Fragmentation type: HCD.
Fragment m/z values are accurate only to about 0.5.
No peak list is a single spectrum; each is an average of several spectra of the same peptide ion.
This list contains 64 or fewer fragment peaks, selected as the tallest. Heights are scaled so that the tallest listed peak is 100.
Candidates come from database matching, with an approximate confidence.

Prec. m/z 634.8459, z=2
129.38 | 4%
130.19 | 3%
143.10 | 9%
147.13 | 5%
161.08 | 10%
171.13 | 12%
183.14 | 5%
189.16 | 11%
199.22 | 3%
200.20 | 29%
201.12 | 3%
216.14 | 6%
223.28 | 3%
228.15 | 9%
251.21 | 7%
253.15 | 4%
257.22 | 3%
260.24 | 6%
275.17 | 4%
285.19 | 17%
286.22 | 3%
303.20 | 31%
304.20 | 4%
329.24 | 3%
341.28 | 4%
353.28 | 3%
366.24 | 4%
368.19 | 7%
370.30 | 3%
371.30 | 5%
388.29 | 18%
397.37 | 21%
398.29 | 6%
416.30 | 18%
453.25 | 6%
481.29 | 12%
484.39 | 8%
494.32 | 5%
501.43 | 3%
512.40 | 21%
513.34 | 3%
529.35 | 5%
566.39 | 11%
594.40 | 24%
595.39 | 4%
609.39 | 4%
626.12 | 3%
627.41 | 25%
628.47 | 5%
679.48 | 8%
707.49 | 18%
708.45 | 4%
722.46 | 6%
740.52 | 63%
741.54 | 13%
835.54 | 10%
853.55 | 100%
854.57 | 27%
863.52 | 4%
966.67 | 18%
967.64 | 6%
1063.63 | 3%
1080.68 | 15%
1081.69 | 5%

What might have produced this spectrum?
STNILLDDHLK
Probability correct: 0.99

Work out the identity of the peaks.
147.13 → y1
260.24 → y2
397.37 → y3
512.40 → y4
627.41 → y5
740.52 → y6
853.55 → y7
966.67 → y8
1080.68 → y9
189.16 → b2
303.20 → b3
416.30 → b4
529.35 → b5
494.32 → y4-H2O
609.39 → y5-H2O
722.46 → y6-H2O
835.54 → y7-H2O
1063.63 → y9-NH3
171.13 → b2-H2O
285.19 → b3-H2O
161.08 → a2
275.17 → a3
388.29 → a4
501.43 → a5
513.34 → y4 M+1
628.47 → y5 M+1
741.54 → y6 M+1
854.57 → y7 M+1
967.64 → y8 M+1
1081.69 → y9 M+1

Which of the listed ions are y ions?
y1, y2, y3, y4, y5, y6, y7, y8 and y9.

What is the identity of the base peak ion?
The m/z 853.55 peak is y7, meaning the last 7 residues (LLDDHLK), charge 1+.

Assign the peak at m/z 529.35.
Ion: b5. m/z: 529.35. Corresponds to the first 5 residues (STNIL), charge 1+.